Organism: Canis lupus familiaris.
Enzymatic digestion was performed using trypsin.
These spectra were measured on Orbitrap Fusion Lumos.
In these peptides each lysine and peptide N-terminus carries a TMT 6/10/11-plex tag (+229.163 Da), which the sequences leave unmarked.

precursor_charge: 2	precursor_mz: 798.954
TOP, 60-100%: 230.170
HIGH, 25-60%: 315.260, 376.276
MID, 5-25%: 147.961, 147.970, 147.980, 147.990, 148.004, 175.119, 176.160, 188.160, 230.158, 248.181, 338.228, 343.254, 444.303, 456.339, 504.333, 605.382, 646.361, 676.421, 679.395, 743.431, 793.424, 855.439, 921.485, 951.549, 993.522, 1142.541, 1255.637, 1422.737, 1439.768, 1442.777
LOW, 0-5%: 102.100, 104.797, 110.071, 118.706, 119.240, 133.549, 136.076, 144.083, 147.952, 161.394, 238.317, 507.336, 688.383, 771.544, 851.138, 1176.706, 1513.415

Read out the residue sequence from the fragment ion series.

In neutral form, the 2+ precursor at m/z 798.954 has a mass of 1595.893 Da.

y series, read from the C-terminus, starting from water plus a proton (19.018):
y1 376.276: +357.258 = K(+229.16)
y2 504.333: +128.057 = Q
y3 605.382: +101.049 = T
y4 676.421: +71.039 = A
y6 951.549: +275.128 = maybe F + Q; order not shown
Last y ion to MH+: 645.35 = a gap, not read here

b ions in order from the N-terminus, measured from a proton (1.007):
b1 343.254: +342.247 = L/I with the terminal +229.16
b2 444.303: +101.049 = T
b4 646.361: +202.058 = maybe A + M, or C + V, or D + S; order not shown
b5 793.424: +147.063 = F
b6 921.485: +128.061 = Q

That gives LT{202.058}FQATQK; these steps do not settle the rest. L = Leu or Ile.

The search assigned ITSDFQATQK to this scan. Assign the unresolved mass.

202.058 Da is SD, whose residues add up to 202.059.
Peptide mass: 1595.892 Da (calculated).

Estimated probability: 99%
Peak annotations: 230.170: intact tag; 315.260: a1; 376.276: y1; 646.361: b4; 343.254: b1; 444.303: b2; 951.549: y6; 921.485: b6; 504.333: y2; 605.382: y3; 676.421: y4; 793.424: b5